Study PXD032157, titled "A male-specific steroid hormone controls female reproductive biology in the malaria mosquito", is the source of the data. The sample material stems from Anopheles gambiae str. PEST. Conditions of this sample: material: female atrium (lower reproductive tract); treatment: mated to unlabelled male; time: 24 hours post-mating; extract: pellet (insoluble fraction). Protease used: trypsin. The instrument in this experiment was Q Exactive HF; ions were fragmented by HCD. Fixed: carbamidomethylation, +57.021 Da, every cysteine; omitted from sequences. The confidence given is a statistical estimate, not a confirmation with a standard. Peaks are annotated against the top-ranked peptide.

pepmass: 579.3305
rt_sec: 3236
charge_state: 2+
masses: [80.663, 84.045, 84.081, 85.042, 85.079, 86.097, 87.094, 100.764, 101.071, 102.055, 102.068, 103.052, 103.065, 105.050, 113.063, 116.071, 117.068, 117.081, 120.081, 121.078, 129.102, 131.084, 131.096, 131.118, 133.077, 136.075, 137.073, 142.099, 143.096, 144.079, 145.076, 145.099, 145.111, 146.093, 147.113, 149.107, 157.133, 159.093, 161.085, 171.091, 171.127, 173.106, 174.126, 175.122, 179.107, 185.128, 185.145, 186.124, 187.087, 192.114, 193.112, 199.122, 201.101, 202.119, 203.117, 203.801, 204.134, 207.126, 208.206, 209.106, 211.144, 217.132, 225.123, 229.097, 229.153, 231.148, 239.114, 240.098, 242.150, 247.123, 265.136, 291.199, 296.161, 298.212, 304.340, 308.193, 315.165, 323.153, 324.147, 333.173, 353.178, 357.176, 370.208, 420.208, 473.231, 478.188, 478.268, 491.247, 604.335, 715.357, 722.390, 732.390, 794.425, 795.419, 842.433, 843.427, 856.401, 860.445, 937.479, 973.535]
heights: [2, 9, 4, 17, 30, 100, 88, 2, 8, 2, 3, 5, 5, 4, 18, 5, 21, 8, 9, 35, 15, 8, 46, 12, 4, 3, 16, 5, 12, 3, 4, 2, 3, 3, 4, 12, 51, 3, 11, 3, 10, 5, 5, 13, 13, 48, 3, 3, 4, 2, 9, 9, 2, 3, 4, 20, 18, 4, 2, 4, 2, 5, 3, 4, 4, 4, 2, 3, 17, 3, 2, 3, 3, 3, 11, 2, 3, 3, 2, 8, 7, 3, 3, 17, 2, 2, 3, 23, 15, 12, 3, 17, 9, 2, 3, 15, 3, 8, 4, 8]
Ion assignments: y1 +K at 147.113, y2 +G at 204.134, y3 +E at 333.173, y4 +S at 420.208, y5 +A at 491.247, y6 +I at 604.335, y7 +Q at 732.390, y8 +Q at 860.445, y9 +L at 973.535, b2 +AL at 185.128, b3 +L at 298.212, y1-18 at 129.102, y2-18 at 186.124, y3-18 at 315.165, y5-18 at 473.231, y7-17 at 715.357, y8-18 at 842.433, y8-17 at 843.427, y9-18^2+ at 478.268, a2 at 157.133, int(LQQ) at 370.208, immonium E-18 at 84.045, immonium K-17 at 84.081, immonium L/I at 86.097, immonium Q at 101.071, immonium E at 102.055
Putative IDs:
1. ALLQQIASEGK, 99%
Formula: C50H88N14O17
Mass error: +1.1 ppm
Taxon: Anopheles gambiae
Precursor neutral mass: 1156.646 Da
Residues the ladder does not order: A1-L2